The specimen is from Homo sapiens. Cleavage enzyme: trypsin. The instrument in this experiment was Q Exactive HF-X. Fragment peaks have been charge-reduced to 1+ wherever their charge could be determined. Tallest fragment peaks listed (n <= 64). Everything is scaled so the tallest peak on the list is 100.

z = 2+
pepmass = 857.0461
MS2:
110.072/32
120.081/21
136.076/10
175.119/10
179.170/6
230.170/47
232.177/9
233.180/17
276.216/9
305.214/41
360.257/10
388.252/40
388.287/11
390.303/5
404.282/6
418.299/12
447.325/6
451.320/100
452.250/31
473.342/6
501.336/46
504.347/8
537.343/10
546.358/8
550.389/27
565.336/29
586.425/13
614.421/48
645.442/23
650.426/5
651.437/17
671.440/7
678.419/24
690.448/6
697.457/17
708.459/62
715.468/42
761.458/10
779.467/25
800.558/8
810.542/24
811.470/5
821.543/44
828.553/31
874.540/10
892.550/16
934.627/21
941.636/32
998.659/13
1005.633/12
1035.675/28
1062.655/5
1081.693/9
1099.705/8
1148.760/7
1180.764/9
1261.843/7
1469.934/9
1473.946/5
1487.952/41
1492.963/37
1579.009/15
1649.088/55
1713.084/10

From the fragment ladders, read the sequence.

Converting the precursor at m/z 857.0461 (2+) to neutral mass gives 1712.078 Da.

The y series is read from the C-terminus and starts from water plus a proton (19.018):
y1 451.320: +432.302 = K(+304.21)
y2 550.389: +99.069 = V
y3 651.437: +101.048 = T
y4 708.459: +57.022 = G
y5 821.543: +113.084 = L/I
y6 934.627: +113.084 = L/I
y7 1035.675: +101.048 = T
y8 1148.760: +113.085 = L/I
y9 1261.843: +113.083 = L/I
The whole peptide (MH+) lies 451.24 above the last y ion, matching M(+15.99) with the terminal +304.21

Start at 1.007 (a proton) and follow the b series from the N-terminus:
b1 452.250: +451.243 = M(+15.99) with the terminal +304.21
b2 565.336: +113.086 = L/I
b3 678.419: +113.083 = L/I
b4 779.467: +101.048 = T
b5 892.550: +113.083 = L/I
b6 1005.633: +113.083 = L/I
b7 1062.655: +57.022 = G
From the last b ion to the whole peptide (MH+, less water): 632.42 = a gap, not read here

The sequence assigned to this spectrum is [TMTpro]-M[Oxidation]LITILGTVK[TMTpro], and its computed mass is 1712.077 Da. Note that the steps do not separate L from I.

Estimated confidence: 0.99
Annotated peaks: 305.214 cleaved tag, 451.320 y1, 452.250 b1, 501.336 b2-CH4SO, 537.343 a2, 550.389 y2, 565.336 b2, 614.421 b3-CH4SO, 650.426 a3, 651.437 y3, 678.419 b3, 690.448 y4-H2O, 708.459 y4, 715.468 b4-CH4SO, 761.458 b4-H2O, 779.467 b4, 821.543 y5, 828.553 b5-CH4SO, 874.540 b5-H2O, 892.550 b5, 934.627 y6, 941.636 b6-CH4SO, 998.659 b7-CH4SO, 1005.633 b6, 1035.675 y7, 1062.655 b7, 1099.705 b8-CH4SO, 1148.760 y8, 1261.843 y9, 1713.084 p